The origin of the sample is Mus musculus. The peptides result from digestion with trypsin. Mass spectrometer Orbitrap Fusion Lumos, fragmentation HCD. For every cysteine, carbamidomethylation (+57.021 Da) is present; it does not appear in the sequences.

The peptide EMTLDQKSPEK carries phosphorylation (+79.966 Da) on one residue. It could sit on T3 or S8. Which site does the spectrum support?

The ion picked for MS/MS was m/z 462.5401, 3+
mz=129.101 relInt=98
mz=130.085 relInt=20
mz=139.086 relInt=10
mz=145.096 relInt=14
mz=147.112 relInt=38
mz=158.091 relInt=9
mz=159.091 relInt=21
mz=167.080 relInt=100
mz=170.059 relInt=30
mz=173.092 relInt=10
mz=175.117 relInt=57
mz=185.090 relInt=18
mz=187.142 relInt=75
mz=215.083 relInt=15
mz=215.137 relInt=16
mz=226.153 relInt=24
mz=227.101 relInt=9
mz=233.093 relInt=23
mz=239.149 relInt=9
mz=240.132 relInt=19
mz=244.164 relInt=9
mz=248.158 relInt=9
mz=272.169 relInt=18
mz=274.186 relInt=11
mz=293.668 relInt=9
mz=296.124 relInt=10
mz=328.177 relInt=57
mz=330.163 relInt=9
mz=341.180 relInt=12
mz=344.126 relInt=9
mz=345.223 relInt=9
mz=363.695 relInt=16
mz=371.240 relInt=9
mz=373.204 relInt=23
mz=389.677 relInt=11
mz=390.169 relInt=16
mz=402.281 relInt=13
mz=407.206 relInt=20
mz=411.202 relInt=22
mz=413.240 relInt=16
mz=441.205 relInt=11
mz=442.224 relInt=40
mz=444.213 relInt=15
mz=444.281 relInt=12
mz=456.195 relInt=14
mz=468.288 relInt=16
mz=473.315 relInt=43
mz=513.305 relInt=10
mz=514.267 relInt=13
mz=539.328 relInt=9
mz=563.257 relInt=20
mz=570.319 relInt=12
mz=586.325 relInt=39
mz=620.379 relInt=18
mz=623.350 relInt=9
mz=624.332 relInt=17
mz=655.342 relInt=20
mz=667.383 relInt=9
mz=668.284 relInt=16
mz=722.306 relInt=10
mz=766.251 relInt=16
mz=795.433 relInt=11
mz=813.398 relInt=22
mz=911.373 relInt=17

On the basis of y7^2 at 456.195 and y7 at 911.373, the site that fits is S8, not T3. The site of modification is S8; the peptide is EMTLDQKS[Phospho]PEK.

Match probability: 0.99
Matched peaks: 129.101 y1-18 | 130.085 y1-17 | 147.112 y1 | 233.093 a2 | 330.163 internal TLD | 344.126 b3-18 | 373.204 y3 | 389.677 y6-18^2 | 390.169 y6-17^2 | 407.206 y7-98^2 | 442.224 y4-98 | 456.195 y7^2 | 514.267 y9-98^2 | 563.257 y9^2 | 570.319 y5-98 | 813.398 y7-98 | 911.373 y7